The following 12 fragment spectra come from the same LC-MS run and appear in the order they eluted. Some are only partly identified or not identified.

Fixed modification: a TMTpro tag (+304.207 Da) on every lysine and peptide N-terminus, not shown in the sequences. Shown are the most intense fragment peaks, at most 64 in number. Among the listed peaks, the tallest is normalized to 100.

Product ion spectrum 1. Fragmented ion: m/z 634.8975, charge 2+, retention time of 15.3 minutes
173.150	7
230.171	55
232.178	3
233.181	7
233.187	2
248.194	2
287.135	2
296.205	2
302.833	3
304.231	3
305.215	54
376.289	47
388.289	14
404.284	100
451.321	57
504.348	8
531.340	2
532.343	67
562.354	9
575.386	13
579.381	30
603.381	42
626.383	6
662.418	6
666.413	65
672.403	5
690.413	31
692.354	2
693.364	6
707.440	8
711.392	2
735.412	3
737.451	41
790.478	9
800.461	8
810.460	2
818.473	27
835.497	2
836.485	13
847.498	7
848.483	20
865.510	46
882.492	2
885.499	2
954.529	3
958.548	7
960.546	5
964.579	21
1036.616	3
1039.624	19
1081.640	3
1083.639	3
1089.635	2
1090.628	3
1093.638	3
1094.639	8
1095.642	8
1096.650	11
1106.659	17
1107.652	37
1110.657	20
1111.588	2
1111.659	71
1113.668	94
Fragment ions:
| m/z | ion |
|---|---|
| 287.135 | internal ASQ |
| 305.215 | whole tag |
| 451.321 | y1 |
| 504.348 | a3 |
| 532.343 | b3 |
| 562.354 | y2-NH3 |
| 575.386 | a4 |
| 579.381 | y2 |
| 603.381 | b4 |
| 626.383 | precursor-NH3 2+ |
| 662.418 | a5 |
| 666.413 | y3 |
| 672.403 | b5-H2O |
| 690.413 | b5 |
| 737.451 | y4 |
| 790.478 | a6 |
| 800.461 | b6-H2O |
| 818.473 | b6 |
ID: GLGASQK (prob. 75%)

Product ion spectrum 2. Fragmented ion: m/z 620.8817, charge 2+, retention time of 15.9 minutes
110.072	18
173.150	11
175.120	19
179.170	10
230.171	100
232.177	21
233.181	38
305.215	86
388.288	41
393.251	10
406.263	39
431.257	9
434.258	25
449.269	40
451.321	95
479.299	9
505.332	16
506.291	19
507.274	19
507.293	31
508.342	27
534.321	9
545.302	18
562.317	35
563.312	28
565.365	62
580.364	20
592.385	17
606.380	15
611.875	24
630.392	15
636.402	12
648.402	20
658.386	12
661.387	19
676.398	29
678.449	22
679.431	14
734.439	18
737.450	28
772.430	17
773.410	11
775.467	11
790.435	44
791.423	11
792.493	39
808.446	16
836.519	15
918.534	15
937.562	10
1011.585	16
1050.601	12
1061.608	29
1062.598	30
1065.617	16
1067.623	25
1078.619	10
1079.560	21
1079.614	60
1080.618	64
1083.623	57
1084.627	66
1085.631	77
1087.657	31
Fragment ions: -
ID: none found

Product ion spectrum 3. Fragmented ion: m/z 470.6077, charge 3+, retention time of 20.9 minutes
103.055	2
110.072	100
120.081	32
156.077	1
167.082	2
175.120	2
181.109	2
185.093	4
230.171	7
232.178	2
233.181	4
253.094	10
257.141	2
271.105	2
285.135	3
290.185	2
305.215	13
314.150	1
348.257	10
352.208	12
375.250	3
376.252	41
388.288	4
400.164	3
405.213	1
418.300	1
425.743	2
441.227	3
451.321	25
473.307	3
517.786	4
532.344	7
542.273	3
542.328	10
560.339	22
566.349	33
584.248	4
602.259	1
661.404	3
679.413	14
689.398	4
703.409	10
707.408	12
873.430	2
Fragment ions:
| m/z | ion |
|---|---|
| 110.072 | imm. H |
| 120.081 | imm. F |
| 167.082 | internal PS-H2O |
| 185.093 | internal PS |
| 253.094 | internal HD |
| 257.141 | internal FH-CO |
| 285.135 | internal FH |
| 305.215 | whole tag |
| 348.257 | a1 |
| 352.208 | y3 2+ |
| 376.252 | b1 |
| 400.164 | internal FHD |
| 425.743 | y4 2+ |
| 451.321 | y1 |
| 473.307 | b2 |
| 517.786 | y6 2+ |
| 532.344 | a3 |
| 542.328 | b3-H2O |
| 560.339 | b3 |
| 566.349 | y2 |
| 584.248 | internal PSFHD |
| 679.413 | a4 |
| 689.398 | b4-H2O |
| 703.409 | y3 |
| 707.408 | b4 |
ID: APSFHDK (prob. 99%)
Modified residues: only the fixed ones; Calculated mass: 1408.7960 Da; Mass error: +3.7 ppm; Bond coverage: 6 of 6; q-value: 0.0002; Order taken from the database: none

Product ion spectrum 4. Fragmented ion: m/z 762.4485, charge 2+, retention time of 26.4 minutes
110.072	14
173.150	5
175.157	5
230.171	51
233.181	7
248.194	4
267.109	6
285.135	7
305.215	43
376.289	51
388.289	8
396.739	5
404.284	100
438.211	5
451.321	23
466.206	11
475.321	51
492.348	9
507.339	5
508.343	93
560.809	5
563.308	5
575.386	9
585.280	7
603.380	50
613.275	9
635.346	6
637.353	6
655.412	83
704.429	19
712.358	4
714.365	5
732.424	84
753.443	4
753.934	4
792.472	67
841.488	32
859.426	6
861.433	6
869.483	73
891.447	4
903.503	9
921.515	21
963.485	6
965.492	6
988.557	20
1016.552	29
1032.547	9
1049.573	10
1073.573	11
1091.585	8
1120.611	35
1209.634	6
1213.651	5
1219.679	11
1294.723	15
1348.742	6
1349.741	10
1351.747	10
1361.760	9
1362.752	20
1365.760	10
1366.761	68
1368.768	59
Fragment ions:
| m/z | ion |
|---|---|
| 110.072 | imm. H |
| 267.109 | internal EH |
| 285.135 | internal HF |
| 305.215 | whole tag |
| 376.289 | a1 |
| 396.739 | y4 2+ |
| 404.284 | b1 |
| 451.321 | y1 |
| 466.206 | internal AQEH |
| 475.321 | b2 |
| 508.343 | y2 |
| 560.809 | y7 2+ |
| 575.386 | a3 |
| 603.380 | b3 |
| 655.412 | y3 |
| 704.429 | a4 |
| 732.424 | b4 |
| 753.443 | precursor-H2O 2+ |
| 753.934 | precursor-NH3 2+ |
| 792.472 | y4 |
| 841.488 | a5 |
| 869.483 | b5 |
| 903.503 | y5-H2O |
| 921.515 | y5 |
| 988.557 | a6 |
| 1016.552 | b6 |
| 1032.547 | y6-NH3 |
| 1049.573 | y6 |
| 1073.573 | b7 |
| 1120.611 | y7 |
ID: VAQEHFGK (prob. 99%)
Modified residues: only the fixed ones; Calculated mass: 1522.8753 Da; Mass error: +4.7 ppm; Bond coverage: 7 of 7; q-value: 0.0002; Order taken from the database: none

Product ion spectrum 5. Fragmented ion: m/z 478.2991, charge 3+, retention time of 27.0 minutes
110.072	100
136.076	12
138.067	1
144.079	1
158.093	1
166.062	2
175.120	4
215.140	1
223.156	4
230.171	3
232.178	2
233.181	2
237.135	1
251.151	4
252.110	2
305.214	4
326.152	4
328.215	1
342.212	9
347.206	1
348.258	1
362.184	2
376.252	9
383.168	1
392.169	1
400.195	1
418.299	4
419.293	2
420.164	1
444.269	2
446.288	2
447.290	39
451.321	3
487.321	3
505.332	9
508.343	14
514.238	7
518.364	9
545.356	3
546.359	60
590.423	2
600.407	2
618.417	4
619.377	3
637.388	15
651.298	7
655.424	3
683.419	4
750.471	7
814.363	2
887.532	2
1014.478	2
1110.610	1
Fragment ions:
| m/z | ion |
|---|---|
| 110.072 | imm. H |
| 223.156 | internal HL-CO |
| 237.135 | internal VH |
| 251.151 | internal HL |
| 305.214 | whole tag |
| 342.212 | b4 2+ |
| 348.258 | a1 |
| 376.252 | b1 |
| 419.293 | a2 |
| 444.269 | y5 2+ |
| 447.290 | b2 |
| 451.321 | y1 |
| 508.343 | y2 |
| 518.364 | a3 |
| 546.359 | b3 |
| 619.377 | y3-H2O |
| 637.388 | y3 |
| 655.424 | a4 |
| 683.419 | b4 |
| 750.471 | y4 |
| 887.532 | y5 |
ID: AAVHLEGK (prob. 99%)
Modified residues: only the fixed ones; Calculated mass: 1431.8695 Da; Mass error: +4.2 ppm; Bond coverage: 7 of 7; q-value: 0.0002; Order taken from the database: none

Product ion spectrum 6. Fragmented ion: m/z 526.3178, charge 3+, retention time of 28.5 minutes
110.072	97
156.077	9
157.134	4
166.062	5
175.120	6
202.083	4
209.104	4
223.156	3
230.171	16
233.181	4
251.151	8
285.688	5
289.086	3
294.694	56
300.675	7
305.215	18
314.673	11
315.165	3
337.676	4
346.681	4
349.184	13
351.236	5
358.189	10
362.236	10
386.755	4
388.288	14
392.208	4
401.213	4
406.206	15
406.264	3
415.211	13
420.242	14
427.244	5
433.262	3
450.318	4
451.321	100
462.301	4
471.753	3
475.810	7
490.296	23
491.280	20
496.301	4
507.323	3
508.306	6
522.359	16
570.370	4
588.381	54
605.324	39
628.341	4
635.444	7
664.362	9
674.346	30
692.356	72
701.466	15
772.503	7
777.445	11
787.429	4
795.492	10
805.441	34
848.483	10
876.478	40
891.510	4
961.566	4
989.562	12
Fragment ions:
| m/z | ion |
|---|---|
| 110.072 | imm. H |
| 305.215 | whole tag |
| 314.673 | b3 2+ |
| 315.165 | internal SNL |
| 349.184 | b4-H2O 2+ |
| 358.189 | b4 2+ |
| 406.206 | b5-H2O 2+ |
| 415.211 | b5 2+ |
| 420.242 | b1 |
| 451.321 | y1 |
| 471.753 | b6 2+ |
| 491.280 | b2 |
| 522.359 | y2 |
| 628.341 | b3 |
| 635.444 | y3 |
ID: DAHSNLLAK (prob. 95%)
Modified residues: only the fixed ones; Calculated mass: 1575.9230 Da; Mass error: +5.4 ppm; Bond coverage: 8 of 8; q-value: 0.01; Order taken from the database: none

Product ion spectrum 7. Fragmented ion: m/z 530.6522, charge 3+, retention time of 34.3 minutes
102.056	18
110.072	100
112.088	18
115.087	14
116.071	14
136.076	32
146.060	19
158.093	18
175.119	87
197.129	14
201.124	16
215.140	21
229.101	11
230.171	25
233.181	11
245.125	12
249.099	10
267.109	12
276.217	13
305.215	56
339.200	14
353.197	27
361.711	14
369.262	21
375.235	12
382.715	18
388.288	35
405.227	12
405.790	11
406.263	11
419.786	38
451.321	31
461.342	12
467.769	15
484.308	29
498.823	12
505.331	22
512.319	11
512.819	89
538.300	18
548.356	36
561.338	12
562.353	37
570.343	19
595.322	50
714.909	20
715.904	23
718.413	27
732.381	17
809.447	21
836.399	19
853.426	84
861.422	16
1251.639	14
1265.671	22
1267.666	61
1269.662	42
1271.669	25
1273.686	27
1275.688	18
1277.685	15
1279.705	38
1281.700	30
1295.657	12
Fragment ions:
| m/z | ion |
|---|---|
| 112.088 | imm. R-NH3 |
| 136.076 | imm. Y |
| 158.093 | y1-NH3 |
| 175.119 | y1 |
| 305.215 | whole tag |
| 369.262 | b1 2+ |
| 538.300 | y4 |
| 561.338 | b5-H2O 2+ |
| 570.343 | b5 2+ |
| 836.399 | y7-NH3 |
| 853.426 | y7 |
ID: KPMSSYLR (prob. 60%)

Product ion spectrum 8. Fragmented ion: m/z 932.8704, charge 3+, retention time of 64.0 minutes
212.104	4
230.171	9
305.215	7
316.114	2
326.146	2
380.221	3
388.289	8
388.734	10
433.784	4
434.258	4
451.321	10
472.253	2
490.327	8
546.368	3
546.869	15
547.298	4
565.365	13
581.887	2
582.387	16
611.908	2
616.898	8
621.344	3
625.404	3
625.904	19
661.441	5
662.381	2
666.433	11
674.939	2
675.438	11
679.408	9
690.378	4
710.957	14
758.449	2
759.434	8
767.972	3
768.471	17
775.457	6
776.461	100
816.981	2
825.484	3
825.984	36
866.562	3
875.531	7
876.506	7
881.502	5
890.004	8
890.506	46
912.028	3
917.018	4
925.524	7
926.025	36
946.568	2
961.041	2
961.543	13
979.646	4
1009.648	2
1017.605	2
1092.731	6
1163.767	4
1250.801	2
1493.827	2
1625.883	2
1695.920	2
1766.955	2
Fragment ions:
| m/z | ion |
|---|---|
| 212.104 | internal PN |
| 305.215 | whole tag |
| 316.114 | internal DEA |
| 326.146 | internal PNN |
| 380.221 | y4-NH3 2+ |
| 388.734 | y4 2+ |
| 433.784 | b2 2+ |
| 434.258 | b1 |
| 451.321 | y1 |
| 490.327 | b3 2+ |
| 546.869 | b4 2+ |
| 565.365 | y2 |
| 582.387 | b5 2+ |
| 616.898 | b6-H2O 2+ |
| 625.904 | b6 2+ |
| 662.381 | y3-NH3 |
| 666.433 | b7-H2O 2+ |
| 675.438 | b7 2+ |
| 679.408 | y3 |
| 710.957 | b8 2+ |
| 758.449 | y4-H2O |
| 759.434 | y4-NH3 |
| 768.471 | b9 2+ |
| 776.461 | y4 |
| 816.981 | b10-H2O 2+ |
| 825.984 | b10 2+ |
| 866.562 | b2 |
| 875.531 | y5 |
| 881.502 | b11-H2O 2+ |
| 890.506 | b11 2+ |
| 917.018 | b12-H2O 2+ |
| 926.025 | b12 2+ |
| 946.568 | y6 |
| 961.543 | b13 2+ |
| 979.646 | b3 |
| 1017.605 | y7 |
| 1092.731 | b4 |
| 1163.767 | b5 |
| 1250.801 | b6 |
ID: EKLIASVADDEAAVPNNK (prob. 99%)
Modified residues: only the fixed ones; Calculated mass: 2795.5851 Da; Mass error: +1.5 ppm; Bond coverage: 17 of 17; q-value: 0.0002; Order taken from the database: none

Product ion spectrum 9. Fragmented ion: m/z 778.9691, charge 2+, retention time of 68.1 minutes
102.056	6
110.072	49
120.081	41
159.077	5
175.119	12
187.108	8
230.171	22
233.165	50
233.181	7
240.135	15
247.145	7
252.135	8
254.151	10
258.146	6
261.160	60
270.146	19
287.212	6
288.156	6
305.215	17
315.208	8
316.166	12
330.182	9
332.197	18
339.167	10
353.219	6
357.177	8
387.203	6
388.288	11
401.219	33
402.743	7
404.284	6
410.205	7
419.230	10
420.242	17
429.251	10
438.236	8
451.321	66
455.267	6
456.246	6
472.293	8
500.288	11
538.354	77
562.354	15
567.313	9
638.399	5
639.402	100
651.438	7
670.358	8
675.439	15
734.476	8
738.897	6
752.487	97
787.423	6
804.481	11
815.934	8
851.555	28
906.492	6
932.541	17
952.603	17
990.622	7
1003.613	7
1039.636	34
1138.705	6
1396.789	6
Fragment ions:
| m/z | ion |
|---|---|
| 102.056 | imm. E |
| 120.081 | imm. F |
| 305.215 | whole tag |
| 420.242 | b1 |
| 451.321 | y1 |
| 567.313 | b2 |
| 651.438 | y3 |
| 906.492 | b5 |
| 990.622 | y6 |
ID: DFPLESIK (prob. 25%)

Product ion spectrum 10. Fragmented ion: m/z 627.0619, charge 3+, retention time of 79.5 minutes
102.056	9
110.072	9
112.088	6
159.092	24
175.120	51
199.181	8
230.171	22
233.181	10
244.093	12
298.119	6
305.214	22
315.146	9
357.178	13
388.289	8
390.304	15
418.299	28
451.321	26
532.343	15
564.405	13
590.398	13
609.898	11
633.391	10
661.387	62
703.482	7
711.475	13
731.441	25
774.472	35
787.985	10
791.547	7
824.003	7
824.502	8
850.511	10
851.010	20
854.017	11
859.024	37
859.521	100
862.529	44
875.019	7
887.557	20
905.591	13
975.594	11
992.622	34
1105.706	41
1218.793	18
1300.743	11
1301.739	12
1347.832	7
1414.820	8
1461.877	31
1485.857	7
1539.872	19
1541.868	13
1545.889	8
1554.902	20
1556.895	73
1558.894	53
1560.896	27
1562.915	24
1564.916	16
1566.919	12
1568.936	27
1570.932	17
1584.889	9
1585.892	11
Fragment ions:
| m/z | ion |
|---|---|
| 102.056 | imm. E |
| 112.088 | imm. R-NH3 |
| 175.120 | y1 |
| 305.214 | whole tag |
| 357.178 | internal NEI |
| 390.304 | a1 |
| 418.299 | b1 |
| 532.343 | b2 |
| 590.398 | y2-NH3 |
| 609.898 | y8 2+ |
| 633.391 | a3 |
| 661.387 | b3 |
| 703.482 | y3-NH3 |
| 731.441 | y10 2+ |
| 774.472 | b4 |
| 791.547 | y4 |
| 887.557 | b5 |
| 905.591 | y5 |
| 975.594 | y6-NH3 |
| 992.622 | y6 |
| 1105.706 | y7 |
| 1218.793 | y8 |
| 1347.832 | y9 |
| 1461.877 | y10 |
ID: INEILSNALKR (prob. 99%)
Modified residues: only the fixed ones; Calculated mass: 1878.1548 Da; Mass error: +4.8 ppm; Bond coverage: 8 of 10; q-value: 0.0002; Order taken from the database: A8-K10

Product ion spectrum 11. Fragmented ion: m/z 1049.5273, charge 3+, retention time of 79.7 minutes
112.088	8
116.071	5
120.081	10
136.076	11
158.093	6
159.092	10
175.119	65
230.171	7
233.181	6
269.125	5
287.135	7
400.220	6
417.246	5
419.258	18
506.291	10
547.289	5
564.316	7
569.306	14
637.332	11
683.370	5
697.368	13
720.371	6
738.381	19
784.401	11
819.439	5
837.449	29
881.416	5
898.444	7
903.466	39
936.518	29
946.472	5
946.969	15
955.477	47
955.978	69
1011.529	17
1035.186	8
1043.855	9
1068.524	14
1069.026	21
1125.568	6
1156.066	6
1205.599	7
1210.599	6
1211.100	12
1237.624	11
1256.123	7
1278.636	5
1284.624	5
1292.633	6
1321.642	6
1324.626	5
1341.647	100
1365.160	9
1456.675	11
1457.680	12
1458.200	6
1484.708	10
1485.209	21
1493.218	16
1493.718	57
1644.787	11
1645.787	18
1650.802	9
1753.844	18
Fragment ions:
| m/z | ion |
|---|---|
| 112.088 | imm. R-NH3 |
| 120.081 | imm. F |
| 136.076 | imm. Y |
| 158.093 | y1-NH3 |
| 159.092 | imm. W |
| 175.119 | y1 |
| 287.135 | y2-NH3 |
| 400.220 | y3-NH3 |
| 417.246 | y3 |
| 419.258 | b1 |
| 506.291 | b2 |
| 547.289 | y4-NH3 |
| 564.316 | y4 |
| 637.332 | b3 |
| 697.368 | b9 2+ |
| 720.371 | b4-H2O |
| 738.381 | b4 |
| 784.401 | y6 |
| 819.439 | b5-H2O |
| 837.449 | b5 |
| 881.416 | y7-NH3 |
| 898.444 | y7 |
| 903.466 | b13 2+ |
| 936.518 | b6 |
| 946.472 | y17-H2O 2+ |
| 946.969 | y17-NH3 2+ |
| 955.477 | y17 2+ |
| 955.978 | y17 2+ 13C |
| 1011.529 | y8 |
| 1043.855 | precursor-NH3 3+ |
| 1068.524 | b17 2+ |
| 1069.026 | b17 2+ 13C |
| 1210.599 | b20 2+ |
| 1211.100 | b20 2+ 13C |
| 1237.624 | b8 |
| 1284.624 | y11 |
| 1324.626 | y12-NH3 |
| 1341.647 | y12 |
| 1456.675 | y13 |
| 1457.680 | y13 13C |
| 1753.844 | y16 |
ID: NSMTVVWDRPTVDGGSEINGYFLER (prob. 99%)
Modified residues: only the fixed ones; Calculated mass: 3145.5463 Da; Mass error: +4.4 ppm; Bond coverage: 18 of 24; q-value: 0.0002; Order taken from the database: W7-D8, P10-V12, G15-E17, L23-E24

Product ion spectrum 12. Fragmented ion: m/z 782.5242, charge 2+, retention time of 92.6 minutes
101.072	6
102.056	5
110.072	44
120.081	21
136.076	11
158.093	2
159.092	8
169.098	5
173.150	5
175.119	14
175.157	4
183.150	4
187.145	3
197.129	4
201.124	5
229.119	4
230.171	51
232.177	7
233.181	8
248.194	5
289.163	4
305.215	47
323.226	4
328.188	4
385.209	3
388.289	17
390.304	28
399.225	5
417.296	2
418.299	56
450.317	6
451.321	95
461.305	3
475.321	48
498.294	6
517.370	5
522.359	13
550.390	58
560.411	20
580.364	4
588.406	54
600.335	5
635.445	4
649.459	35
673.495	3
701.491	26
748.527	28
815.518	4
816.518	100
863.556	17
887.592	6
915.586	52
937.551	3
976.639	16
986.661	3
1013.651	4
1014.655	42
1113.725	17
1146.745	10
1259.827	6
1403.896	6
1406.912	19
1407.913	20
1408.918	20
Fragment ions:
| m/z | ion |
|---|---|
| 201.124 | internal LD-CO |
| 229.119 | internal LD |
| 305.215 | whole tag |
| 328.188 | internal LDV |
| 390.304 | a1 |
| 399.225 | internal GILD |
| 418.299 | b1 |
| 451.321 | y1 |
| 475.321 | b2 |
| 550.390 | y2 |
| 560.411 | a3 |
| 588.406 | b3 |
| 649.459 | y3 |
| 673.495 | a4 |
| 701.491 | b4 |
| 748.527 | y4 |
| 816.518 | b5 |
| 863.556 | y5 |
| 887.592 | a6 |
| 915.586 | b6 |
| 976.639 | y6 |
| 986.661 | a7 |
| 1014.655 | b7 |
| 1113.725 | b8 |
| 1146.745 | y8 |
ID: LGILDVVVK (prob. 99%)
Modified residues: only the fixed ones; Calculated mass: 1563.0257 Da; Mass error: +5.2 ppm; Bond coverage: 8 of 8; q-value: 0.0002; Order taken from the database: none

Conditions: The biological source of the sample is Mus musculus. The study examines how protein solubility changes in mouse heart tissue with aging, profiling soluble and insoluble protein fractions. Samples from different ages were labeled with 18-plex TMT, pooled and fractionated, so each run holds all conditions. Conditions of this sample: material: heart tissue; fraction: 40. The protease here was trypsin. Run on Q Exactive HF, fragmented with HCD.